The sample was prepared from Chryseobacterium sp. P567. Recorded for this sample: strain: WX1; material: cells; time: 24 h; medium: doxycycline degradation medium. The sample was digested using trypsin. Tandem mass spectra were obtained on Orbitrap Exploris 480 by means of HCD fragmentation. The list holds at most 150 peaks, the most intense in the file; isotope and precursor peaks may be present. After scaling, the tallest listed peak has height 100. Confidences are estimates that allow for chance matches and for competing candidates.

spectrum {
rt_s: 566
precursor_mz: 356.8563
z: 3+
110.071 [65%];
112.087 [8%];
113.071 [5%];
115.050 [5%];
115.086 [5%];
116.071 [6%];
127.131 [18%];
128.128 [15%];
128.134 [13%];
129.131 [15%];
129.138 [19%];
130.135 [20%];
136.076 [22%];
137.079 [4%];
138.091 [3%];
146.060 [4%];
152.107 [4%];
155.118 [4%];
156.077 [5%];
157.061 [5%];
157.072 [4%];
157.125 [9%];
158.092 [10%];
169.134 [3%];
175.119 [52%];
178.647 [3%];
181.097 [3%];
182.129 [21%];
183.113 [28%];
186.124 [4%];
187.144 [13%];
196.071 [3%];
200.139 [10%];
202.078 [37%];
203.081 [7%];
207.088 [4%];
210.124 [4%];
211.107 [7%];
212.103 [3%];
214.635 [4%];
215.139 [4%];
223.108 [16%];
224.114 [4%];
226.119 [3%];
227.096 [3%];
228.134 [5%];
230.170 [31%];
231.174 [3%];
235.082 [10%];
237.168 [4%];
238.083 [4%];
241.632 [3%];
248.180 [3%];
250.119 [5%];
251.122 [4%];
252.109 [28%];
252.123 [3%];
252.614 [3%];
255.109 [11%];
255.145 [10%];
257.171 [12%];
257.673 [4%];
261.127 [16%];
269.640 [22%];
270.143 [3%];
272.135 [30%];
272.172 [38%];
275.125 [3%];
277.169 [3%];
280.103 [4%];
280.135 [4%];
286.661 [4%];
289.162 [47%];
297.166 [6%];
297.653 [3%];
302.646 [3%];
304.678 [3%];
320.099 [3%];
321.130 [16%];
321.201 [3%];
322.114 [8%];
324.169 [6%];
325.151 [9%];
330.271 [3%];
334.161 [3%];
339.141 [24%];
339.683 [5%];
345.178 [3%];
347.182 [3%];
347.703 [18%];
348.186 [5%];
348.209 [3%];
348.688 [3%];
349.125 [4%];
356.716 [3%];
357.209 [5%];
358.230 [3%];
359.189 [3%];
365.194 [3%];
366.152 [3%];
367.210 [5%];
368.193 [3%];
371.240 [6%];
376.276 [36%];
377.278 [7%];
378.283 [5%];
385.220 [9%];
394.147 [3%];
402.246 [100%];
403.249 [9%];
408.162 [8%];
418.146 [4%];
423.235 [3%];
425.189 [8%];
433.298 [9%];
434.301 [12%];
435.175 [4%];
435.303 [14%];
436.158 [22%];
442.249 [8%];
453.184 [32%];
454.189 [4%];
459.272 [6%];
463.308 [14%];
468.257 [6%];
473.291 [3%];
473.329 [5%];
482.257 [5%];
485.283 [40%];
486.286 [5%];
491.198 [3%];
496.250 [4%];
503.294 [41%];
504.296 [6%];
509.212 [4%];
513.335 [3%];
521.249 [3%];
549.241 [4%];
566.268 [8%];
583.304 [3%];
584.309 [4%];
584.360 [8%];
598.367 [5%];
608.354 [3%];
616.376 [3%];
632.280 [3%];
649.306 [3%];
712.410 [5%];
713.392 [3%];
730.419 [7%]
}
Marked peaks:
ion	m/z
y1 +R	175.119
y2 +N	289.162
y3 +L	402.246
y4 +T	503.294
y5 +L	616.376
y6 +N	730.419
b3 +SNH	339.141
b4 +N	453.184
b4++	227.096
b5 +L	566.268
b6++ +T	334.161
y1-NH3	158.092
y2-NH3	272.135
y3-NH3	385.220
y4-H2O	485.283
y5-H2O	598.367
y6-H2O	712.410
y6-NH3	713.392
y8-H2O++	482.257
b3-H2O	321.130
b3-NH3	322.114
b4-H2O	435.175
b4-NH3	436.158
b5-NH3	549.241
b5-NH3++	275.125
b6-H2O	649.306
a4	425.189
internal LT-CO	187.144
internal NL-CO	200.139
internal LT	215.139
internal NH-CO	224.114
internal NL	228.134
internal NH	252.109
internal HNL	365.194
internal NHN	366.152
imm(H)	110.071
imm(R-NH3)	112.087
reporter	127.131
reporter	128.128
reporter	128.134
reporter	129.131
reporter	129.138
reporter	130.135
y3 isotope	403.249
b4 isotope	454.189
y4-H2O isotope	486.286
y4 isotope	504.296
Putative peptide: SNHNLTLNR
Estimated confidence: very strong
Also possible: none found
Modified residues: none | Formula: C43H73N17O15 | Calculated mass: 1067.5472 Da | Precursor mass error: -0.1 ppm | Matched intensity: 51% | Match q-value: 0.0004